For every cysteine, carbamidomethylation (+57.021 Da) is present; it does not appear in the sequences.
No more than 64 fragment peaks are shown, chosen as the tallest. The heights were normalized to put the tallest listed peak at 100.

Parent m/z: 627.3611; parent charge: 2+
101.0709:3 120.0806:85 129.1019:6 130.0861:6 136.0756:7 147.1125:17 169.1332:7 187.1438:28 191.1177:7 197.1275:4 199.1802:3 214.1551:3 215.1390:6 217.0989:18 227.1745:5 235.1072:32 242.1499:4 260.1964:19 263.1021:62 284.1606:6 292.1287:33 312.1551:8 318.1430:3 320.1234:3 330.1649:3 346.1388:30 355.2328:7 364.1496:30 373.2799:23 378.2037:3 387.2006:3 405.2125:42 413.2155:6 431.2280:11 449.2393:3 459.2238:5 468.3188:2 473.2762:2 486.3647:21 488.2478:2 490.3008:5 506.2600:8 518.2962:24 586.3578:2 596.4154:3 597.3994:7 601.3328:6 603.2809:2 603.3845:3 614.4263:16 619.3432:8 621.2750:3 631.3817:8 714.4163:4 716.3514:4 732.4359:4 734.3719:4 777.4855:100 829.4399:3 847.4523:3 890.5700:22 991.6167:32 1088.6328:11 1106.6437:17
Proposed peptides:
1) FDTIYQILLK | 0.99
PTMs: none
Mass error: +0.7 ppm
Matched intensity: 85%
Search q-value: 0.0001
Precursor neutral mass: 1252.708 Da
Fragment matches: imm Q = 101.07 | imm F = 120.08 | y1-18 = 129.10 | y1-17 = 130.09 | imm Y = 136.08 | y1 = 147.11 | internal TI-28 = 187.14 | internal TI-18 = 197.13 | internal IL-28 = 199.18 | internal QI-28 = 214.16 | internal TI = 215.14 | internal IL = 227.17 | a2 = 235.11 | internal QI = 242.15 | y2 = 260.20 | b2 = 263.10 | internal YQ = 292.13 | internal DTI-18 = 312.16 | internal DTI = 330.16 | b3-18 = 346.14 | internal QIL = 355.23 | b3 = 364.15 | y3 = 373.28 | internal TIY = 378.20 | internal IYQ = 405.21 | b4-18 = 459.22 | internal QILL = 468.32 | y4 = 486.36 | internal TIYQ = 506.26 | internal IYQI = 518.30 | y5-17 = 597.40 | y5 = 614.43 | y6 = 777.49 | y7 = 890.57 | y8 = 991.62 | y9-18 = 1088.63 | y9 = 1106.64

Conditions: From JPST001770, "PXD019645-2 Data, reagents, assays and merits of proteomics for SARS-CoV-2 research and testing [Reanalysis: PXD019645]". Digestion enzyme: trypsin. The peptides were measured on Orbitrap Fusion Lumos.